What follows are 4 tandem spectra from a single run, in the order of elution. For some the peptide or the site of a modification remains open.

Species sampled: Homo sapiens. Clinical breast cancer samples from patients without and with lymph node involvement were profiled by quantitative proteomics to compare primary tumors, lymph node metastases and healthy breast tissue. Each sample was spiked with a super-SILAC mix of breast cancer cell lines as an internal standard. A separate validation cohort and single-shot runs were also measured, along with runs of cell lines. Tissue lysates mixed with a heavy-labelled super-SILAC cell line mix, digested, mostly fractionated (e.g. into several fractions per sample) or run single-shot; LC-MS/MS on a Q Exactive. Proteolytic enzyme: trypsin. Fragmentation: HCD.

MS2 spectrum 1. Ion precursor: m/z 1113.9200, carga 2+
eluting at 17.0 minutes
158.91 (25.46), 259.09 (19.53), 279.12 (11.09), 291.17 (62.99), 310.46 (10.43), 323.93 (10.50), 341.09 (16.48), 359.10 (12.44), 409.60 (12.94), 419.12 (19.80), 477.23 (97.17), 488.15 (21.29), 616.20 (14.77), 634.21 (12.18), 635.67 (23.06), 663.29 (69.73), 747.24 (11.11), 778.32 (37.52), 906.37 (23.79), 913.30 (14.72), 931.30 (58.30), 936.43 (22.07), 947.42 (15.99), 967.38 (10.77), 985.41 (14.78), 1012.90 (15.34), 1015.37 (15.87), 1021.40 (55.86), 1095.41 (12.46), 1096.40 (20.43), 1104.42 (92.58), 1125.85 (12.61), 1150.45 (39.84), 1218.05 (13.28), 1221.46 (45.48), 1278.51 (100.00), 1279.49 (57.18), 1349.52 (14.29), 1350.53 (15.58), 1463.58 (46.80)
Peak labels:
291.17,y3 +GSK
477.23,y5 +GE
663.29,y7 +GE
778.32,y8 +D
906.37,y9 +Q
1021.40,y10 +D
1150.45,y11 +E
1221.46,y12 +A
1278.51,y13 +G
1349.52,y14 +A
1463.58,y15 +N
634.21,b5
359.10,b3-NH3
488.15,b4-NH3
616.20,b5-H2O
931.30,b8-NH3
1104.42,prec-H2O(2+)
259.09,EE internal
1350.53,y14 13C
First choice: QSC[Carbamidomethyl]EEENAGAEDQDGEGEGSK as its M+1 isotope [probable]
Molecular formula: C83H128N26O44S
Intensity explained: 70%

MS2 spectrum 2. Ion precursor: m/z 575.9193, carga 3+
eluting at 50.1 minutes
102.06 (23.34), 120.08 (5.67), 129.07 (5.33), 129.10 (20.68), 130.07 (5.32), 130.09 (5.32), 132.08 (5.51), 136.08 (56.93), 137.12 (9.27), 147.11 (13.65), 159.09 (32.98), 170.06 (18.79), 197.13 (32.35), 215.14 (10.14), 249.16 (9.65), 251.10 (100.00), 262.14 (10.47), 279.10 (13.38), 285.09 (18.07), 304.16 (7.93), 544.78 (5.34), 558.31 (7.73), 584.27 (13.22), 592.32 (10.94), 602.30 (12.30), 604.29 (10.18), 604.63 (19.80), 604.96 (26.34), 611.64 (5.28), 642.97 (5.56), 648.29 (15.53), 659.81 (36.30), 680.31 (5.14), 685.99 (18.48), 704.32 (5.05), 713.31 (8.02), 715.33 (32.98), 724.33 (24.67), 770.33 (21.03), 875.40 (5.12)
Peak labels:
147.11,y1 +K
262.14,y2 +D
544.78,y9(2+)
602.30,y10(2+) +D
659.81,y11(2+) +N[Deamidated]
724.33,y12(2+) +E
279.10,b2 +DY
129.10,y1-H2O
130.09,y1-NH3
715.33,y12-H2O(2+)
251.10,a2
102.06,imm. E
136.08,imm. Y
First choice: DYEN[Deamidated]DEDVNKQLDK [probable]
Molecular formula: C71H108N18O32
Error: -0.9 ppm
Intensity explained: 51%

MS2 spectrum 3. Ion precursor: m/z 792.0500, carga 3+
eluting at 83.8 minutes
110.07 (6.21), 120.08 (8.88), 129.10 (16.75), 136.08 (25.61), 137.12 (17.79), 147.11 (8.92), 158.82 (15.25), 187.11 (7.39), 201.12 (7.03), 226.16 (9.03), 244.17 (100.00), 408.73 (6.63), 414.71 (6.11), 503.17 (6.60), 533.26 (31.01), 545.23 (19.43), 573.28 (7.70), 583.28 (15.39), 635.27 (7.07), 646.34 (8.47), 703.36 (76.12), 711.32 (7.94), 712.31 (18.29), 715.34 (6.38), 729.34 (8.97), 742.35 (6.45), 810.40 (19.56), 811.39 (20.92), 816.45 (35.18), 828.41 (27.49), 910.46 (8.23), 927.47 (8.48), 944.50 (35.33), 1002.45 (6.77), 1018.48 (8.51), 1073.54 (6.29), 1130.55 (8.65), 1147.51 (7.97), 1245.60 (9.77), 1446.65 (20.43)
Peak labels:
147.11,y1 +K
244.17,y2 +P
533.26,y5 +SSD
646.34,y6 +L
703.36,y7 +G
816.45,y8 +I
408.73,y8(2+)
944.50,y10 +GA
1073.54,y11 +E
1245.60,y13 +DG
1446.65,y16 +GGS
729.34,b6
828.41,b7 +V
414.71,b7(2+)
927.47,b8 +V
129.10,y1-H2O
226.16,y2-H2O
120.08,b2-H2O(2+)
583.28,b5-NH3
711.32,b6-H2O
712.31,b6-NH3
810.40,b7-H2O
811.39,b7-NH3
910.46,b8-NH3
201.12,LS internal
First choice: QKEDVEVVGGSDGEGAIGLSSDPK as its M+1 isotope [probable]
Molecular formula: C98H161N27O41
Intensity explained: 77%

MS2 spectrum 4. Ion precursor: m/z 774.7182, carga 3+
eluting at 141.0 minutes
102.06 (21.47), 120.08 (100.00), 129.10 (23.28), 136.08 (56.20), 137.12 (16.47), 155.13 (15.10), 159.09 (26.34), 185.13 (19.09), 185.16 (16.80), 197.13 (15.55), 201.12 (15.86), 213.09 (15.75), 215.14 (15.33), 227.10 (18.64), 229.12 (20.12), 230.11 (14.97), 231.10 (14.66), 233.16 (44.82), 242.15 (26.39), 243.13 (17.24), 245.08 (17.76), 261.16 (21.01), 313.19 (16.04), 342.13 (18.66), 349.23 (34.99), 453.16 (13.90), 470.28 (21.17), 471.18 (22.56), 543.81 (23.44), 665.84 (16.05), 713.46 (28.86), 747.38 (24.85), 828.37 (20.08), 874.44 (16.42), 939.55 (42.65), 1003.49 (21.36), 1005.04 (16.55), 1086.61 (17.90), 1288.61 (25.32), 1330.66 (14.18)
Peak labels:
713.46,y6
939.55,y8 +PE
470.28,y8(2+)
1086.61,y9 +F
543.81,y9(2+)
665.84,y11(2+) +N[Deamidated]E
747.38,y12(2+) +Y
129.10,y1-H2O
342.13,b3-NH3
471.18,b4-NH3
230.11,a2
201.12,EV-CO internal
213.09,ET-H2O internal
215.14,EL-CO internal
227.10,PE internal
229.12,EV internal
231.10,ET internal
243.13,EL internal
245.08,N[Deamidated]E internal
102.06,imm. E
120.08,imm. F
136.08,imm. Y
First choice: QETEVELYN[Deamidated]EFPEPIKLDK [favoured]; Q[Deamidated]ETEVELYNEFPEPIKLDK [outside chance]